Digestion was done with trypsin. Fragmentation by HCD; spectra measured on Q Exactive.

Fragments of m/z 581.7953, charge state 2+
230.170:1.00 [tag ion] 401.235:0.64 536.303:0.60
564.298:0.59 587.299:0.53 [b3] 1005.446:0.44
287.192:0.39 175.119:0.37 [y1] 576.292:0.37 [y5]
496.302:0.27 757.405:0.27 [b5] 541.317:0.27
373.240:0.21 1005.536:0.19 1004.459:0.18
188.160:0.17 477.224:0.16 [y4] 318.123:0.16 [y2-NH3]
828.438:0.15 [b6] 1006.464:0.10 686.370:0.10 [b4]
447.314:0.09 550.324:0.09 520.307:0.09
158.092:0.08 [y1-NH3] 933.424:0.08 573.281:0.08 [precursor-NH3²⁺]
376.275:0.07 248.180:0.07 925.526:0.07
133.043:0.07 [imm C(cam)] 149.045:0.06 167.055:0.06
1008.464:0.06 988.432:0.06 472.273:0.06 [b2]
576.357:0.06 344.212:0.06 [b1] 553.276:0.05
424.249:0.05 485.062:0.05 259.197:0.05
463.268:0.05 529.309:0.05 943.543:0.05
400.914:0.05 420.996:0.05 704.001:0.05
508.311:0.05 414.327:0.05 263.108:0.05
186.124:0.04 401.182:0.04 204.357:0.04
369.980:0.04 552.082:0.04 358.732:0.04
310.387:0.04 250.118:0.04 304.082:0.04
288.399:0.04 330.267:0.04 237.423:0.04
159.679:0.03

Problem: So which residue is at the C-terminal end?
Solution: R, that is, arginine.

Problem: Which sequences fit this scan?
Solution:
1. [TMT6plex]-NQDVAAC[Carbamidomethyl]R | 0.99